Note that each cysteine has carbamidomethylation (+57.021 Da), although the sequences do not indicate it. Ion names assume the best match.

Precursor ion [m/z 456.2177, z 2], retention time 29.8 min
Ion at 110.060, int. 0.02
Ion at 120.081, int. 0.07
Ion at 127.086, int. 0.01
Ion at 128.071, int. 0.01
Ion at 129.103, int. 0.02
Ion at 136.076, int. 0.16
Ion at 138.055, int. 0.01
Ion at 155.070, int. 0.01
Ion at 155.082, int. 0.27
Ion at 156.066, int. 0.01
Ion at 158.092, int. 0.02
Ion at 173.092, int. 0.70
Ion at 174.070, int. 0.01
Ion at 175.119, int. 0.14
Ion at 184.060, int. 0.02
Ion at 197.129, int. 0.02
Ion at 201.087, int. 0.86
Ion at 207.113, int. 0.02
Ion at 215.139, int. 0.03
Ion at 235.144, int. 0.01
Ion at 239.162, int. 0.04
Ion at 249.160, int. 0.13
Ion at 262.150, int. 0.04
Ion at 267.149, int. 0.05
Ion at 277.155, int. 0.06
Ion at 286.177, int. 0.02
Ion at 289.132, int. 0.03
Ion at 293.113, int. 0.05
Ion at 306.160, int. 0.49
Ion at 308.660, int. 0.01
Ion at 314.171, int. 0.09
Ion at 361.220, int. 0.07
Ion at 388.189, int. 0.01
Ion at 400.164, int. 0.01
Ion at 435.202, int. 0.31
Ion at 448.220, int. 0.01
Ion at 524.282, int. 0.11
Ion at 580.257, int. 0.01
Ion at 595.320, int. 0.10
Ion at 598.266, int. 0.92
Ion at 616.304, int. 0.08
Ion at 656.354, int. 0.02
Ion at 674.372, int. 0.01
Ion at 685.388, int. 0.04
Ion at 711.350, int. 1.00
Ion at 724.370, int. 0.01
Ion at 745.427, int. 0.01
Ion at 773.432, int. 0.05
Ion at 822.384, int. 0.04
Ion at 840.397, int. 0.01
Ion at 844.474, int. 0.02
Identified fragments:
711.350,y5
598.266,y4
201.087,b2
173.092,a2
306.160,y2
435.202,y3
136.076,Imm-Y
175.119,y1
249.160,internal-IY-CO
314.171,b3
277.155,internal-IY
293.113,internal-YE
822.384,y6-H2O
289.132,y2-NH3
158.092,y1-NH3
286.177,a3
840.397,y6
580.257,y4-H2O
Suggested sequence: AEIYEMR
Certainty: 0.99
Modifications: none | Molecular formula: C39H62N10O13S | Precursor error: -1.1 ppm | From protein: Protoheme IX farnesyltransferase, mitochondrial (COX10, Q12887) | Location: 94-100 | Taxon: Homo sapiens | Precursor neutral mass: 910.421 Da

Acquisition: Origin (species): Homo sapiens. Proteolytic enzyme: trypsin. For these spectra the fragmentation method was HCD.